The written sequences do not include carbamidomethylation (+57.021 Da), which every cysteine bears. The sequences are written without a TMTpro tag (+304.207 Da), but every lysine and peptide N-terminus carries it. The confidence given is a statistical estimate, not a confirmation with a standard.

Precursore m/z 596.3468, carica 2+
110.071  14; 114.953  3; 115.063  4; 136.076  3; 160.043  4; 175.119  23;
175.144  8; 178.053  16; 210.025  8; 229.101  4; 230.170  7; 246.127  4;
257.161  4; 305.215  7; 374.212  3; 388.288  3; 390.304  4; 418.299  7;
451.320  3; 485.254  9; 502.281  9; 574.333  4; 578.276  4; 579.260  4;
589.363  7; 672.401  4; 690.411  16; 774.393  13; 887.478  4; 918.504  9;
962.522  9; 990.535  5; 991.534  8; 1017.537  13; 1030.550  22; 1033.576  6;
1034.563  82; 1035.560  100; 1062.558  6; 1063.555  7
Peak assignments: 175.119 y(1) | 257.161 y(2)-NH3 | 305.215 tag ion | 390.304 a(1) | 418.299 b(1) | 485.254 y(4)-NH3 | 502.281 y(4) | 589.363 b(3) | 672.401 b(4)-H2O | 690.411 b(4) | 774.393 y(7) | 918.504 b(6)
Top hit: IGNTPMVR
Probability: 99%
Elemental formula: C45[13C]7H91N13[15N]2O14S | Precursor error: +2.0 ppm | Bond coverage: 5 of 7 | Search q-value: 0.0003 | From protein: Cystathionine beta-synthase (Cbs, Q91WT9)

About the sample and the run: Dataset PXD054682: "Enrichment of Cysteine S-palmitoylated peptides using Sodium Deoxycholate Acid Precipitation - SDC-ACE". Organisms in this study: Acyrthosiphon pisum and Mus musculus. Sample conditions: material: tissue membrane protein fraction (pooled TMT mix of six tissues); tmt channels: kidney, heart, brain, liver, brown adipose tissue, white adipose tissue (2 replicates each), tissue mixture; extract: SDC-ACE enriched de-palmitoylated peptides; method: TMTpro labelling, high pH RP fractionation, Orbitrap Exploris 480, HCD; fraction: high pH fraction 05. The protein sample was treated with trypsin for digestion. Peptide fragmentation: HCD.